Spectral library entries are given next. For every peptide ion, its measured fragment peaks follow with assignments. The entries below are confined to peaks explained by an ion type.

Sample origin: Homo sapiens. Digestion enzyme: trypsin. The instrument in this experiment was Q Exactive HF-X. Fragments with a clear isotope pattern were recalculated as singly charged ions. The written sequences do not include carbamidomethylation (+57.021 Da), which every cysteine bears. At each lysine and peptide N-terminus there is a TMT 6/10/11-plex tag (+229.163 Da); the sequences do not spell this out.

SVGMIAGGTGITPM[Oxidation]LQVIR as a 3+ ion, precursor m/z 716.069
[
mz=175.1196 int=0.28 "y1"
mz=198.0880 int=0.18 "internal GGT-H2O"
mz=216.0987 int=0.12 "internal GGT"
mz=230.1711 int=0.60 "cleaved tag"
mz=245.0964 int=0.09 "internal PM[Oxidation]"
mz=272.1616 int=0.09 "internal TGI"
mz=288.2046 int=0.10 "y2"
mz=317.2034 int=0.11 "b1"
mz=387.2735 int=0.11 "y3"
mz=416.2722 int=0.10 "b2"
mz=473.2938 int=0.36 "b3"
mz=576.3397 int=0.18 "a4"
mz=604.3347 int=1.00 "b4"
mz=628.4166 int=0.17 "y5"
mz=711.4553 int=0.09 "y6-CH4SO"
mz=788.4562 int=0.43 "b6"
mz=808.5071 int=0.79 "y7-CH4SO"
mz=845.4781 int=0.22 "b7"
mz=872.5049 int=0.40 "y7"
mz=902.4998 int=0.13 "b8"
mz=909.5553 int=0.33 "y8-CH4SO"
mz=973.5529 int=0.12 "y8"
mz=1060.5704 int=0.14 "b10"
mz=1079.6620 int=0.13 "y10-CH4SO"
]
Match confidence: confident, 99%